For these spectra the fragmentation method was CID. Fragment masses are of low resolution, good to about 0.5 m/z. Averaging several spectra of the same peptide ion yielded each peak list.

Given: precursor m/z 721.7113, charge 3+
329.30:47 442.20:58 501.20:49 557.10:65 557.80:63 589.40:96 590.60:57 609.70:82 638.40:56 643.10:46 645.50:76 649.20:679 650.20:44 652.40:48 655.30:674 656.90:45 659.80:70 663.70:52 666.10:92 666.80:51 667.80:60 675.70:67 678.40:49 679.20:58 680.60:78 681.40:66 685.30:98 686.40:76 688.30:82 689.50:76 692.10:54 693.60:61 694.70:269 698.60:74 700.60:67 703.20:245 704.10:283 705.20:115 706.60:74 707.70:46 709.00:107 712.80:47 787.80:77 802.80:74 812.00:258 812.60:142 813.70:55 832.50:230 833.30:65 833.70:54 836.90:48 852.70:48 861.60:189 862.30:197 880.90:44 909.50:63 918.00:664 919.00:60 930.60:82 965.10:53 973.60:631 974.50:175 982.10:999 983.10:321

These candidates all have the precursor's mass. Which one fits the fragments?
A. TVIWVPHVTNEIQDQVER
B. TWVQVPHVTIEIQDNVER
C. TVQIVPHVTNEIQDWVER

C fits best.

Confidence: 99%
Peak annotations:
- b3, 329.30
- b4, 442.20
- y4, 589.40
- b11++, 609.70
- b6, 638.40
- y10++, 645.50
- y16+++, 655.30
- y17+++, 688.30
- y11++, 694.70
- y13++, 812.00
- y6, 832.50
- y14++, 861.60
- y15++, 918.00
- b16++, 930.60
- y16++, 982.10